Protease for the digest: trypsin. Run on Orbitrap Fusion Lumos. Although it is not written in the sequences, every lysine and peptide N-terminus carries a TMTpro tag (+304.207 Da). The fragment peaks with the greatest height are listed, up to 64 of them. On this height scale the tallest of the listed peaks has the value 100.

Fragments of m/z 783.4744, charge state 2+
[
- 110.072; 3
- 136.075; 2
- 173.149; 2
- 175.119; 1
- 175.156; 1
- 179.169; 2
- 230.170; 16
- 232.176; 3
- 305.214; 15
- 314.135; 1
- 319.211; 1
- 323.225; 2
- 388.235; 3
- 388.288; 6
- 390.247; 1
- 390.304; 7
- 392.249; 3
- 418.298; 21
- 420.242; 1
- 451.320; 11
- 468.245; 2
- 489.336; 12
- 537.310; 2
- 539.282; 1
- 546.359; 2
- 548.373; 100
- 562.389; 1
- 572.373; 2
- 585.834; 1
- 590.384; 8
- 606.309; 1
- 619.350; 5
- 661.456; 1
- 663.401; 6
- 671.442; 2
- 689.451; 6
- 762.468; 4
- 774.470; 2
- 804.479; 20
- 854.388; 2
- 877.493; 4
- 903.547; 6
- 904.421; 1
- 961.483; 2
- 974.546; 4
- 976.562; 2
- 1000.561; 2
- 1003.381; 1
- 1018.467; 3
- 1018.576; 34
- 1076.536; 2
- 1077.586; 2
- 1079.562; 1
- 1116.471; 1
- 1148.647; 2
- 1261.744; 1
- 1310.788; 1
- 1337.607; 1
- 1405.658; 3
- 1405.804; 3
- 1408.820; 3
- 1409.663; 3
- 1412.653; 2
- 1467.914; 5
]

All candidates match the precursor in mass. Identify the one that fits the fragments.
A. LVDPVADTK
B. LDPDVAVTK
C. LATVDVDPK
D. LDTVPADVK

Answer: C, LATVDVDPK.

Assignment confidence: 0.99
Peak assignments: 451.320: y1; 548.373: y2; 663.401: y3; 762.468: y4; 877.493: y5; 976.562: y6; 1148.647: y8; 418.298: b1; 489.336: b2; 590.384: b3; 689.451: b4; 804.479: b5; 903.547: b6; 1018.576: b7; 572.373: b3-18; 671.442: b4-18; 1000.561: b7-18; 390.304: a1; 562.389: a3; 661.456: a4; 774.470: parent-18(2+); 305.214: whole tag